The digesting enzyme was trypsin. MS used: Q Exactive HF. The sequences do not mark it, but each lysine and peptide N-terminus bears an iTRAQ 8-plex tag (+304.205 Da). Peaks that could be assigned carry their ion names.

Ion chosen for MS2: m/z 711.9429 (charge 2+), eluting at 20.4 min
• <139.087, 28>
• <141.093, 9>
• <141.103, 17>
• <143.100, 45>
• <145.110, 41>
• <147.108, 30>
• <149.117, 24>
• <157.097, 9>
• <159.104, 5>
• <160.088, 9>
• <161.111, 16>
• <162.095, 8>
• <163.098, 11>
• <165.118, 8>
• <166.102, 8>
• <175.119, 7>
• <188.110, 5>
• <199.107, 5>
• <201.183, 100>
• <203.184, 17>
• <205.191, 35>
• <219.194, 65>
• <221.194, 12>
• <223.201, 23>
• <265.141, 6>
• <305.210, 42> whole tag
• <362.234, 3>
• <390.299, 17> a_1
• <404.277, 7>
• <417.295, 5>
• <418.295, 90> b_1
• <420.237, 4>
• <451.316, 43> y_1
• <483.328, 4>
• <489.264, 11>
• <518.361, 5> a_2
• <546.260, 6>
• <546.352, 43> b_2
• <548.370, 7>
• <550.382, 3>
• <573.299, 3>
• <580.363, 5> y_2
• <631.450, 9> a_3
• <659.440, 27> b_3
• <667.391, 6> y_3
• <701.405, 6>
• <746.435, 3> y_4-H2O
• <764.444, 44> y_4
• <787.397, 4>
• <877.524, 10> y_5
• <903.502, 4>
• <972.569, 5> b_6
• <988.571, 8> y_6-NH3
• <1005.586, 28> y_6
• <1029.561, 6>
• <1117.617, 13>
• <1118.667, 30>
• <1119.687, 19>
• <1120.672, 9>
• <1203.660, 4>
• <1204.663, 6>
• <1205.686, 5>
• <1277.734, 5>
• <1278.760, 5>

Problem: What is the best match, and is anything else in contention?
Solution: IQLPSEK
Chance of being right: 99%

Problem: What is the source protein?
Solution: Gamma-aminobutyric acid receptor-associated protein-like 2 (A0A3Q1FM91), residues 85 to 91 (other genes whose proteins hold it: 1).

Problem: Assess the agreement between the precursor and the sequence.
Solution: Calculated m/z 711.9424 implies an error of +0.6 ppm.

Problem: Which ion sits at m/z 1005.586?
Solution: The peak at m/z 1005.586 is assigned to y_6, which represents the last 6 residues (QLPSEK), charge 1+.